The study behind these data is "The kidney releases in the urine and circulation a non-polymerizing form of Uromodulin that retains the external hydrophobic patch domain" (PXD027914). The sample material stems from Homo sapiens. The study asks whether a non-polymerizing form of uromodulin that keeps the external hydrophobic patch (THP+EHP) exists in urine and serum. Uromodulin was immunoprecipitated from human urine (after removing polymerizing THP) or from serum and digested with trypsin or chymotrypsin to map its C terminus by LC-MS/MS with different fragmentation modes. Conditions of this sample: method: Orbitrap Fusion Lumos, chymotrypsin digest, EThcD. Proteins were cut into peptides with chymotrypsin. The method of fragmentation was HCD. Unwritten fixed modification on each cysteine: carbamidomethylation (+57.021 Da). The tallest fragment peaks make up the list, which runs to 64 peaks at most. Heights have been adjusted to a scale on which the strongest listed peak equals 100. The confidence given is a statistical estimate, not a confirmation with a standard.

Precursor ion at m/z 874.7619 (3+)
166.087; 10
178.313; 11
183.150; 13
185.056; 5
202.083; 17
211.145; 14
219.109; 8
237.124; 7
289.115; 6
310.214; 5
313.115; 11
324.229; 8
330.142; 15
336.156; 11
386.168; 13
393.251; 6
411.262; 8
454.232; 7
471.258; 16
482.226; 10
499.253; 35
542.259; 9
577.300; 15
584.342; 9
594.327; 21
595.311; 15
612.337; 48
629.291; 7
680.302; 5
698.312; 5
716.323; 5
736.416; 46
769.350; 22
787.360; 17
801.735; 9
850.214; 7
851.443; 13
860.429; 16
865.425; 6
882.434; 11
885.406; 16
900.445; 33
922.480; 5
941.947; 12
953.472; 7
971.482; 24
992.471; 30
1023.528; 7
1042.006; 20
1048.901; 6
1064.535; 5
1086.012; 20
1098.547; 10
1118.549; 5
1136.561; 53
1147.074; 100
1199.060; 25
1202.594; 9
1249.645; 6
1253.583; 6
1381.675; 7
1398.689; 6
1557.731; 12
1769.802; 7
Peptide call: SNQPIVTISADDKDDTAN[+0.9840]GPRFIF - 99%
Modified residues: deamidation on N18
Chemical formula: C114H176N30O41
Monoisotopic mass: 2621.2609 Da
Explained intensity: 38%
Ions assigned: y1 (166.09), y6 (736.42), y7 (851.44), y8 (922.48), y9 (1023.53), y11 (1253.58), y12 (1381.68), y16 (1769.80), y16²⁺ (885.41), y17²⁺ (941.95), y18²⁺ (992.47), y19²⁺ (1042.01), y20²⁺ (1098.55), y21²⁺ (1147.07), b2 (202.08), b3 (330.14), y22-NH3²⁺ (1202.59), b2-NH3 (185.06), b3-NH3 (313.12), int. PIV (310.21), int. PIVT (411.26)